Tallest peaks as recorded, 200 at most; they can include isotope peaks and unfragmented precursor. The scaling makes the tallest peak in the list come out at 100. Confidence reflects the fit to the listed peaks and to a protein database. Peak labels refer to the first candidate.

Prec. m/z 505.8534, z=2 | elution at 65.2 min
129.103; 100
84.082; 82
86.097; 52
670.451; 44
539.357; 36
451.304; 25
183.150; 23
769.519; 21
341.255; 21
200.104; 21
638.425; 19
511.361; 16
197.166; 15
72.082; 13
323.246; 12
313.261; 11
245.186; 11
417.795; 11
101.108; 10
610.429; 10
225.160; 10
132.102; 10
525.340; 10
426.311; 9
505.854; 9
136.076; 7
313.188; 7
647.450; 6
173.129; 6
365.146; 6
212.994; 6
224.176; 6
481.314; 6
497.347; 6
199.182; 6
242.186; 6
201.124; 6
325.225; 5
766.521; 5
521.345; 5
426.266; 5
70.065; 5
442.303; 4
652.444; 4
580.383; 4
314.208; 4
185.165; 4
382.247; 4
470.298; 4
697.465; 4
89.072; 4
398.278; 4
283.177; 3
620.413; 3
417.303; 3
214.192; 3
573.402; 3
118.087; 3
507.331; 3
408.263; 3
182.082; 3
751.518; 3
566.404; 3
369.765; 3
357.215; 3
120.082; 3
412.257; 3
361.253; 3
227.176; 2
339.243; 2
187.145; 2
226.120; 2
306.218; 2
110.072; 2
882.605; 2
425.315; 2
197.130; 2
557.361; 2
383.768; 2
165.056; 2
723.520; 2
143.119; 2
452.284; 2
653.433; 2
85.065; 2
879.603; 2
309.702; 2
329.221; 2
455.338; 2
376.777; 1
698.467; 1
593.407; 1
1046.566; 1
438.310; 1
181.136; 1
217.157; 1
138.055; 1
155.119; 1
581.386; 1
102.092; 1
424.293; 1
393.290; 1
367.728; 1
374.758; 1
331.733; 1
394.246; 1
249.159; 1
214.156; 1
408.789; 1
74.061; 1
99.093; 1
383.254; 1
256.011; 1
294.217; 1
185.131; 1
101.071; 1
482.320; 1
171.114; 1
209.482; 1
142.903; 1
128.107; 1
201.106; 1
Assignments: 132.102: y1; 245.186: y2; 573.402: y5; 670.451: y6; 769.519: y7; 882.605: y8; 242.186: b2; 341.255: b3; 438.310: b4; 566.404: b5; 653.433: b6; 766.521: b7; 383.768: b7++; 879.603: b8; 227.176: y2-H2O; 652.444: y6-H2O; 224.176: b2-H2O; 225.160: b2-NH3; 323.246: b3-H2O; 374.758: b7-H2O++; 101.108: a1; 214.192: a2; 313.261: a3; 505.854: prec++; 313.188: int PKS; 314.208: int SLL; 325.225: int VPK; 329.221: int KSL; 412.257: int VPKS; 442.303: int KSLL; 539.357: int PKSLL; 70.065: immonium P; 72.082: immonium V; 84.082: immonium K-NH3; 86.097: immonium L/I
Suggested sequence: KIVPKSLLL
Confidence in the match: 99%
Also possible: none close
Mods: none | Elemental formula: C49H91N11O11 | Calculated mass: 1009.6900 Da | Matched intensity: 48% | Bond coverage: 8 of 8 | Measured neutral mass: 1009.692 Da | Order taken from the database: none

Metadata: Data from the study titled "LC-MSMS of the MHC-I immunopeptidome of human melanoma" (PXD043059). Sampled organism(s): Homo sapiens. Sample conditions: extract: MHC class I immunoprecipitated peptides. Enzyme: none (no digestion step). Analysis was carried out on orbitrap.